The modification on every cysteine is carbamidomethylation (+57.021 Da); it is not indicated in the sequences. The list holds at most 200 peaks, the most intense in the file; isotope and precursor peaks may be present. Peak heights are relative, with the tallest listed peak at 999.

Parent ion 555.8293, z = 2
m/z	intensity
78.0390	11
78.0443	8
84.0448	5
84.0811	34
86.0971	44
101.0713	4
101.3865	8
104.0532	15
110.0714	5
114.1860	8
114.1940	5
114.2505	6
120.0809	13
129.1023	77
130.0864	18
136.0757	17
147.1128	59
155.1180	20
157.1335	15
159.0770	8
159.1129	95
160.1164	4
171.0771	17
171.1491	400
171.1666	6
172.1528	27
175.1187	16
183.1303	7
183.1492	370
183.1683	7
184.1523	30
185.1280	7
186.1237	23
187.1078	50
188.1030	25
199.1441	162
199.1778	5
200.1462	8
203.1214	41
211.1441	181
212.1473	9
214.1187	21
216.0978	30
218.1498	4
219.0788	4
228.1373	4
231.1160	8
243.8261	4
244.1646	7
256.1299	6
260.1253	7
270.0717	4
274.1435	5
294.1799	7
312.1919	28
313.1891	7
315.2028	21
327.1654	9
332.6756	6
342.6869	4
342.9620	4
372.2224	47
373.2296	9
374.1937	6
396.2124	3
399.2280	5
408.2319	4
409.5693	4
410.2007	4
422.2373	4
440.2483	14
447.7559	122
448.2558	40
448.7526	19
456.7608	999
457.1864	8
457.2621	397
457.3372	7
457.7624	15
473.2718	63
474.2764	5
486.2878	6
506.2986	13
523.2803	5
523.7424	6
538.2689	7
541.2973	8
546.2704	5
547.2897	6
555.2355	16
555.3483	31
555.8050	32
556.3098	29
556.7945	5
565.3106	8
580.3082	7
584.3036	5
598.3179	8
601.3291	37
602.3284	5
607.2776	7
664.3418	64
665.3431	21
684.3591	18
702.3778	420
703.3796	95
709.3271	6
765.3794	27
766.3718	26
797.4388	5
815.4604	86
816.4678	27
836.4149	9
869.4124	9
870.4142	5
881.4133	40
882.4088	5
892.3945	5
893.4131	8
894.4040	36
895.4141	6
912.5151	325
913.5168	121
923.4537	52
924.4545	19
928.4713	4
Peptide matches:
- VVPITQTGPAK (prob. 0.99)
Modifications: none
Elemental formula: C50H87N13O15
Theoretical neutral mass: 1109.6445 Da
Precursor error: -0.4 ppm
Bonds covered: 10 of 10
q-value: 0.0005
Protein's organism: Psylliodes chrysocephalus
Fragment matches: y9^2 at 456.7608 | y7 at 702.3778 | a2 at 171.1491 | y9^2 iso1 at 457.2621 | internal-PI-CO at 183.1492 | y9 at 912.5151 | internal-PI at 211.1441 | b2 at 199.1441 | y9-H2O^2 at 447.7559 | y9 iso1 at 913.5168 | y7 iso1 at 703.3796 | y8 at 815.4604 | y1-H2O at 129.1023 | y5 at 473.2718 | y1 at 147.1128 | y4 at 372.2224 | imm(L/I) at 86.0971 | y9-H2O^2 iso1 at 448.2558 | y6 at 601.3291 | imm(K-NH3) at 84.0811 | internal-PI-CO iso1 at 184.1523 | internal-PIT at 312.1919 | a2 iso1 at 172.1528 | y8 iso1 at 816.4678 | y3 at 315.2028 | y1-NH3 at 130.0864 | y9^2 iso2 at 457.7624 | internal-PITQ at 440.2483 | y10^2 at 506.2986 | y4 iso1 at 373.2296 | internal-PI iso1 at 212.1473 | internal-TGPA at 327.1654 | internal-PITQT at 541.2973 | b2 iso1 at 200.1462 | internal-PITQTG at 598.3179 | internal-TG at 159.0770 | internal-PIT-H2O at 294.1799 | internal-TGP at 256.1299 | y6 iso1 at 602.3284 | y6-NH3 at 584.3036 | y5 iso1 at 474.2764 | y8-H2O^2 at 399.2280 | imm(Q-NH3) at 84.0448 | y8^2 at 408.2319 | y7-H2O^2 at 342.6869 | y2 at 218.1498 | imm(Q) at 101.0713 | y5-H2O^2 at 228.1373

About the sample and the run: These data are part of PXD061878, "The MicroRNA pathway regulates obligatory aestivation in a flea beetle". The material is from Psylliodes chrysocephalus. Sample details: material: whole body, adult females (pool of 4). Enzyme used for proteolysis: trypsin. For these measurements the instrument was Q Exactive and fragmentation was done by HCD.